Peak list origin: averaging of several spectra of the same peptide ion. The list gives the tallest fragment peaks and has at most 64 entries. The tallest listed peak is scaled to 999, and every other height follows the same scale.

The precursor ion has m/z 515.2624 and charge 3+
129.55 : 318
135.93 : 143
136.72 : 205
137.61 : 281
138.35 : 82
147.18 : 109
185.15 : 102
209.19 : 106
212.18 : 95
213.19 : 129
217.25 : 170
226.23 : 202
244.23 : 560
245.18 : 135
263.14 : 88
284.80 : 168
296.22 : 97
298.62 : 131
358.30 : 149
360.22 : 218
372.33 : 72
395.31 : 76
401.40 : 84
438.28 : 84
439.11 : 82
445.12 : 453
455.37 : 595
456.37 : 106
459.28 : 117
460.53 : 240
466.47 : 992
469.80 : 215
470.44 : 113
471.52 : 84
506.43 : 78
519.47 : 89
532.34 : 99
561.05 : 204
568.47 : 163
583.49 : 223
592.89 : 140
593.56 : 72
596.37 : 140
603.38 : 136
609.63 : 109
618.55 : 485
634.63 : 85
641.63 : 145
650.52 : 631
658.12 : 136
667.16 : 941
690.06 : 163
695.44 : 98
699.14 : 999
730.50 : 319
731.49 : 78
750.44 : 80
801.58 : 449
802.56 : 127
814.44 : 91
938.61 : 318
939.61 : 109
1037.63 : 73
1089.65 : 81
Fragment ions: {"147.18": "y1 +K", "244.23": "y2 +P", "358.30": "y3 +N", "455.37": "y4 +P", "583.49": "y5 +K", "730.50": "y6 +F", "801.58": "y7 +A", "401.40": "y7++", "938.61": "y8 +H", "469.80": "y8++", "1037.63": "y9 +V", "519.47": "y9++", "592.89": "y10++ +M(ox)", "650.52": "y11++ +D", "699.14": "y12++ +P", "466.47": "y12+++", "360.22": "b3 +FPD", "372.33": "b6++ +M(ox)VH", "814.44": "b7 +A", "1089.65": "b9 +FK", "226.23": "y2-H2O", "438.28": "y4-NH3", "217.25": "a2", "456.37": "y4 M+1", "731.49": "y6 M+1", "802.56": "y7 M+1", "939.61": "y8 M+1"}
Leading candidate: FPDM(ox)VHAFKPNPK (99%)
Explained intensity: 53%; Source protein: Catalase isozyme 1 (CAT1, P18122); Location: 151-163; Protein's organism: Zea mays

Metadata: Biological source: Zea mays. Spectra were acquired by HCD fragmentation. Fragment m/z values are accurate only to about 0.5.